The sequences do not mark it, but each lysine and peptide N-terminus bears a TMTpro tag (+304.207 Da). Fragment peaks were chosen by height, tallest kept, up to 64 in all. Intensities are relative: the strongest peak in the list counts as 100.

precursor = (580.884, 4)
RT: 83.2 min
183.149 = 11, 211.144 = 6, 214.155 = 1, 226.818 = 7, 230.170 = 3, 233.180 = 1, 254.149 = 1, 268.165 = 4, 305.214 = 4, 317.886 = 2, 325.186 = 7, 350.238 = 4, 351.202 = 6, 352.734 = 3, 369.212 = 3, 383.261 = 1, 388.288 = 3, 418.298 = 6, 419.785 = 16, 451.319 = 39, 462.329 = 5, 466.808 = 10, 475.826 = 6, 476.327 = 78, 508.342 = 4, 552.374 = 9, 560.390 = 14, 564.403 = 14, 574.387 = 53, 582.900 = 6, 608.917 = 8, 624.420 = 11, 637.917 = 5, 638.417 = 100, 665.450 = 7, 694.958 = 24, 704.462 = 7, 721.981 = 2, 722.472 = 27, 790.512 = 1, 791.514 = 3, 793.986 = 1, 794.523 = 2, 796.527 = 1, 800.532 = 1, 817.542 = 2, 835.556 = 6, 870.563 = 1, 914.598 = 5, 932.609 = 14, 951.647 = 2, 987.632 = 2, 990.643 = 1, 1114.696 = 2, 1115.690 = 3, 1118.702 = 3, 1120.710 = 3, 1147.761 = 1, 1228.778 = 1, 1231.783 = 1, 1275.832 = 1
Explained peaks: 638.417 is b6^2+, 476.327 is b3^2+, 574.387 is b5^2+, 451.319 is y1, 722.472 is y4, 694.958 is b7^2+, 419.785 is b2^2+, 932.609 is y6, 564.403 is y2, 183.149 is LP-CO internal, 466.808 is y6^2+, 665.450 is y3, 325.186 is PVQ internal, 704.462 is y4-H2O, 835.556 is y5, 211.144 is LP internal, 914.598 is y6-H2O, 268.165 is PLG internal, 305.214 is intact tag, 352.734 is y4-H2O^2+, 791.514 is b9-NH3^2+, 369.212 is PLGT internal, 951.647 is b3, 817.542 is y5-H2O, 1147.761 is b5, 1275.832 is b6
Best match: TKLPVQIPLGTLK
Match confidence: secure
Modified residues: only the fixed ones
Chemical formula: C90[13C]21H193N19[15N]6O26
Monoisotopic mass: 2319.5075 Da
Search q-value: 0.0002
Protein's organism: Bdellovibrio bacteriovorus
Neutral mass: 2319.507 Da
Order not fixed by the main ion series: T1-K2, P4-V5

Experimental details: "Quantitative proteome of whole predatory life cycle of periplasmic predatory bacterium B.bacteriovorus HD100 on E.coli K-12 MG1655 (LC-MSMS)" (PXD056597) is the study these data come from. Sample species: Bdellovibrio bacteriovorus HD100. Sample details: strain: HD100 and K-12 MG1655; material: cell pellet; genotype: wild type; medium: Ca/HEPES buffer. Protein digestion was performed with trypsin. Instrument = Orbitrap Fusion Lumos.